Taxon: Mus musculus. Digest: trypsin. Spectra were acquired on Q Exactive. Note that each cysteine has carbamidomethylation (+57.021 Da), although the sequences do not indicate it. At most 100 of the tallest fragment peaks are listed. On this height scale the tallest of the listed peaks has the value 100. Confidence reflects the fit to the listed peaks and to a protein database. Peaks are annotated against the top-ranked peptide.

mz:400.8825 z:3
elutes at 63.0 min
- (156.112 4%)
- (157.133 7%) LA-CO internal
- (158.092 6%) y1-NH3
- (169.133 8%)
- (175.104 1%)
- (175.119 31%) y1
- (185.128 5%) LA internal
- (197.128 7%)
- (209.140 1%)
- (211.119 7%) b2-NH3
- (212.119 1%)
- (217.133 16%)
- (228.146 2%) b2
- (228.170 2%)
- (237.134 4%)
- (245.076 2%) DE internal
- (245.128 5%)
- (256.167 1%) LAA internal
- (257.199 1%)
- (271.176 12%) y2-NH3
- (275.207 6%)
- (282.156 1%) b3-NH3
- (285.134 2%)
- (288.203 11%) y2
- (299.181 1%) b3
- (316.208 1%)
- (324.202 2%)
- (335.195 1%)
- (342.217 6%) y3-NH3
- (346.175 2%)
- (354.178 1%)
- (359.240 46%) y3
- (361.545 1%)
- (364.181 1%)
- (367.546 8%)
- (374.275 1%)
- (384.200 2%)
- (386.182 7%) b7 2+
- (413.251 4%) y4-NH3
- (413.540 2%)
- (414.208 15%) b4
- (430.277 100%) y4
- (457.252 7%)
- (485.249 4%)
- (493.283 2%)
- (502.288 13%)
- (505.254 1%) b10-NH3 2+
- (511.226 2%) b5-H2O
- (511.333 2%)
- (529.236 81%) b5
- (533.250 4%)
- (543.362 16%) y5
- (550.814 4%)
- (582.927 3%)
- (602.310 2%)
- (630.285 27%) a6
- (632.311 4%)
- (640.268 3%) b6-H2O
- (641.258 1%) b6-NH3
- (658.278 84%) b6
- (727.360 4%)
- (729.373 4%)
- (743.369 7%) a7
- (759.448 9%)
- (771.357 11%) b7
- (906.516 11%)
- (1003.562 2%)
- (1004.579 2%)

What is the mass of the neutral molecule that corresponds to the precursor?
A neutral mass of 1199.626 Da follows from (m/z − 1.00728) × 3.

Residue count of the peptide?
The peptide is 11 residues long.

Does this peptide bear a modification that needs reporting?
No, none to report.

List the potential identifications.
* ARADDELAALR, probability 99%
Looks chimeric with: VPPFTFHVKK [z=3] - b2 197.128, y2 275.207, y3 374.275, y4 511.333, y6 759.448, y7 906.516